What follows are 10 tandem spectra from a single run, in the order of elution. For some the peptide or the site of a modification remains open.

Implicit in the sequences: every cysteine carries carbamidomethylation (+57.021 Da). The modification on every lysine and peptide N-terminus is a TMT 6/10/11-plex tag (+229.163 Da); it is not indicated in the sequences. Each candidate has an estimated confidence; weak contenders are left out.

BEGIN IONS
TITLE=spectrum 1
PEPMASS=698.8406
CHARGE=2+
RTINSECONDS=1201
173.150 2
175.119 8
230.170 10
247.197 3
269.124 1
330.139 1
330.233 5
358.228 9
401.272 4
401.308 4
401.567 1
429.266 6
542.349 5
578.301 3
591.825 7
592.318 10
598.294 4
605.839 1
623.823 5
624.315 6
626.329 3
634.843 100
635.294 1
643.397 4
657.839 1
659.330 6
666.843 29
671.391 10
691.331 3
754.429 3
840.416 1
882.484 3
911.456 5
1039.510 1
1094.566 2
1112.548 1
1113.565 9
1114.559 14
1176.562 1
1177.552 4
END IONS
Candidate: QALEM[Oxidation]QM[Oxidation]ER
Est. probability: 55%
Alternative assignments: none found
Precursor neutral mass: 1395.667 Da
Labelled peaks: 175.119 = y1 | 358.228 = b1 | 429.266 = b2 | 542.349 = b3 | 671.391 = b4 | 754.429 = b5-CH4SO | 882.484 = b6-CH4SO | 330.233 = a1 | 401.272 = a2 | 643.397 = a4 | 666.843 = precursor-CH4SO^2 | 230.170 = intact tag

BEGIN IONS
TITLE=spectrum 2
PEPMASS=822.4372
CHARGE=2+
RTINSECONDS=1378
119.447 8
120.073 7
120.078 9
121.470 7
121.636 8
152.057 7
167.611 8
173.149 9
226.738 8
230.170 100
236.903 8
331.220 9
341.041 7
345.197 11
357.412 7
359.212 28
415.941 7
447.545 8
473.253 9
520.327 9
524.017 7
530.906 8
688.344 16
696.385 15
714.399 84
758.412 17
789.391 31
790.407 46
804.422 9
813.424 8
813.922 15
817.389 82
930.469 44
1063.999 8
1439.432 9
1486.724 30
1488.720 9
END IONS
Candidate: unassigned
Precursor neutral mass: 1642.860 Da

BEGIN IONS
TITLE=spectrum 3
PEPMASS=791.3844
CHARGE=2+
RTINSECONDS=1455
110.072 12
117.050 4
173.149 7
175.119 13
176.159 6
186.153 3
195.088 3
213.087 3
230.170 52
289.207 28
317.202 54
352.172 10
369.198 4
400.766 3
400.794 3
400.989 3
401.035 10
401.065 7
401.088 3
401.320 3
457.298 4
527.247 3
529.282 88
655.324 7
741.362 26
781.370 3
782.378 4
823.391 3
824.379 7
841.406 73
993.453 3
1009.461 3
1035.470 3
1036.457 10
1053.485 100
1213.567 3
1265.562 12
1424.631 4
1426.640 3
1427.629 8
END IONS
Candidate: SPDPDWGTQHGR
Est. probability: 99%
Alternative assignments: none found
Modifications: only the fixed ones | Monoisotopic mass: 1580.7535 Da | From protein: Synaptopodin-2 (Synpo2, D4A702) | Protein positions: 220-231 | Precursor neutral mass: 1580.754 Da
Labelled peaks: 175.119 = y1 | 369.198 = y3 | 655.324 = y6 | 841.406 = y7 | 1053.485 = y9 | 527.247 = y9^2 | 1265.562 = y11 | 317.202 = b1 | 529.282 = b3 | 741.362 = b5 | 1213.567 = b9 | 352.172 = y3-NH3 | 823.391 = y7-H2O | 824.379 = y7-NH3 | 1035.470 = y9-H2O | 1036.457 = y9-NH3 | 289.207 = a1 | 782.378 = precursor-H2O^2 | 195.088 = internal HG | 213.087 = internal PD | 110.072 = Imm-H | 230.170 = intact tag

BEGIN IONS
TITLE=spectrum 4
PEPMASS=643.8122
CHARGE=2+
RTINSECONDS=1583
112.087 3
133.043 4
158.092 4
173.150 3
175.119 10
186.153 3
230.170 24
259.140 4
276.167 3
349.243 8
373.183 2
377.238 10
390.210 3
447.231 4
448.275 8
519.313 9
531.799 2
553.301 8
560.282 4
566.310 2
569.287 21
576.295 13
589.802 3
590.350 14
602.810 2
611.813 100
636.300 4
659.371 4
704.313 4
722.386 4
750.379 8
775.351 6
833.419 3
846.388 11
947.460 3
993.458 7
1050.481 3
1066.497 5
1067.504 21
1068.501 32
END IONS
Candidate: FAAACM[Oxidation]NTR
Est. probability: 99%
Alternative assignments: none found
Modifications: oxidation on M6 | Monoisotopic mass: 1285.6110 Da | From protein: Sterile alpha motif domain containing 9 like (Samd9l, A0A8I6AKY8) | Protein positions: 220-228 | Precursor neutral mass: 1285.610 Da
Labelled peaks: 175.119 = y1 | 276.167 = y2 | 390.210 = y3 | 377.238 = b1 | 448.275 = b2 | 519.313 = b3 | 590.350 = b4 | 750.379 = b5 | 158.092 = y1-NH3 | 259.140 = y2-NH3 | 373.183 = y3-NH3 | 704.313 = y6-CH4SO | 775.351 = y7-CH4SO | 846.388 = y8-CH4SO | 833.419 = b6-CH4SO | 947.460 = b7-CH4SO | 349.243 = a1 | 722.386 = a5 | 611.813 = precursor-CH4SO^2 | 112.087 = Imm-R-NH3 | 133.043 = Imm-C(cam) | 230.170 = intact tag

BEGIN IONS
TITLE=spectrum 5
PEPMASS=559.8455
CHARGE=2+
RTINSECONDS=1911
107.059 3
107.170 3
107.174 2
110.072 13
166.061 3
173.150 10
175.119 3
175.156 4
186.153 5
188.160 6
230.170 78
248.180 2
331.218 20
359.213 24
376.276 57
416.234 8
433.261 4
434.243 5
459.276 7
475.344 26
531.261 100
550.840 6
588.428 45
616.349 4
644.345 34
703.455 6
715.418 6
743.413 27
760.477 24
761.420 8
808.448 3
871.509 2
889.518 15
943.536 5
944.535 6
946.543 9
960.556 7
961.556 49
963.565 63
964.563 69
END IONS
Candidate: unknown
Precursor neutral mass: 1117.676 Da

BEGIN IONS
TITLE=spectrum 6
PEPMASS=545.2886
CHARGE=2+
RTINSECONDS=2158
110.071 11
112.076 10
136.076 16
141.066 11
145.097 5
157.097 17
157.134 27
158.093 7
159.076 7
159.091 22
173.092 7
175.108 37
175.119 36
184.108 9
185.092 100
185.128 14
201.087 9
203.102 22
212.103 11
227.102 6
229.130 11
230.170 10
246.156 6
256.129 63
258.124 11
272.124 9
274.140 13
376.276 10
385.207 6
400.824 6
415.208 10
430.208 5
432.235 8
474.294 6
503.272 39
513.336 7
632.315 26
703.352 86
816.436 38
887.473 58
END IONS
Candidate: unidentified
Precursor neutral mass: 1088.563 Da

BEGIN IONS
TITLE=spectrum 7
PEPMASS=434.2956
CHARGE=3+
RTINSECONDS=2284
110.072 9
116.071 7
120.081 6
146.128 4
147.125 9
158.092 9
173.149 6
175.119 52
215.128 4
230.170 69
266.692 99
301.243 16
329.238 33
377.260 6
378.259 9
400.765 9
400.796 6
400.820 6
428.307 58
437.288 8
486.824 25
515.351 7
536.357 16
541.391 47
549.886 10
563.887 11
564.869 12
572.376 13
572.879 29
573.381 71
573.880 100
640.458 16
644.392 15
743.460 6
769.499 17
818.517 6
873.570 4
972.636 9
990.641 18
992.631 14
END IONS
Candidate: VVLVEKR
Est. probability: 90%
Alternative assignments: none found
Modifications: only the fixed ones | Monoisotopic mass: 1299.8644 Da | From protein: [F-actin]-monooxygenase MICAL1 (Mical1, D3ZBP4) | Protein positions: 110-116 | Precursor neutral mass: 1299.865 Da
Labelled peaks: 175.119 = y1 | 266.692 = y2^2 | 873.570 = y5 | 437.288 = y5^2 | 972.636 = y6 | 486.824 = y6^2 | 329.238 = b1 | 428.307 = b2 | 541.391 = b3 | 640.458 = b4 | 769.499 = b5 | 563.887 = b6^2 | 158.092 = y1-NH3 | 515.351 = y2-NH3 | 644.392 = y3-NH3 | 743.460 = y4-NH3 | 301.243 = a1 | 230.170 = intact tag

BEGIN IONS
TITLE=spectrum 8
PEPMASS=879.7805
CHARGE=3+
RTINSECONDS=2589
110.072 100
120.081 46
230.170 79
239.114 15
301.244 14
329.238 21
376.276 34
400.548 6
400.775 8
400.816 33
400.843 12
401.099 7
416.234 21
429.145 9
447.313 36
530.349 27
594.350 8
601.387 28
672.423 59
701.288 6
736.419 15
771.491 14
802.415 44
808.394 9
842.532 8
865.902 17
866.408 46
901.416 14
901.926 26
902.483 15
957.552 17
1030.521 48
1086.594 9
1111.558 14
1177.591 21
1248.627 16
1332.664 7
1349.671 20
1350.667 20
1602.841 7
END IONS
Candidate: no confident match
Precursor neutral mass: 2636.320 Da

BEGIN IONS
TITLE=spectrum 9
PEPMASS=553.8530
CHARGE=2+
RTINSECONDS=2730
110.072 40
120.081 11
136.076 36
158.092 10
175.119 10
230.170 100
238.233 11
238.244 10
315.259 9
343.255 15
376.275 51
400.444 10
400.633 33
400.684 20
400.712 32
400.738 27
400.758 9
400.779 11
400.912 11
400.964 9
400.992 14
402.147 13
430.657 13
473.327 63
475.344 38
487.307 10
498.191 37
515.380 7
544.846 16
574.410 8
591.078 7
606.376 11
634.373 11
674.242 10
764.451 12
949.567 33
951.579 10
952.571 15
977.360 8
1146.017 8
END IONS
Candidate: no peptide assigned
Precursor neutral mass: 1105.691 Da

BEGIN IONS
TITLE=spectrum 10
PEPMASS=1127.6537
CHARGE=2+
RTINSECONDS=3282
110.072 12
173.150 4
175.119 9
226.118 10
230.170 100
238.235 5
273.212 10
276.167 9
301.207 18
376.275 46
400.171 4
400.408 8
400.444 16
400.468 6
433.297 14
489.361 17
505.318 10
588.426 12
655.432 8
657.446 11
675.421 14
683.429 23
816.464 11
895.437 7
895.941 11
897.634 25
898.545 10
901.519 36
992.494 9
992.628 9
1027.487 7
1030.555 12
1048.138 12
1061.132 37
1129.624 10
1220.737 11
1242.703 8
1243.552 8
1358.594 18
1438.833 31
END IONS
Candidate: no reliable match
Precursor neutral mass: 2253.293 Da

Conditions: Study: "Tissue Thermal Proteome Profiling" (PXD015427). The material is from Rattus norvegicus. Thermal proteome profiling is applied to tissues from animals dosed with the histone deacetylase inhibitor panobinostat, and to whole blood, to map proteome-wide thermal stability and organ-specific target and off-target engagement. Samples heated across a temperature range are multiplexed with TMT10 labels, so each run holds several temperature points. The protease here was trypsin. Peptides were fragmented with HCD and the spectra were recorded on Q Exactive.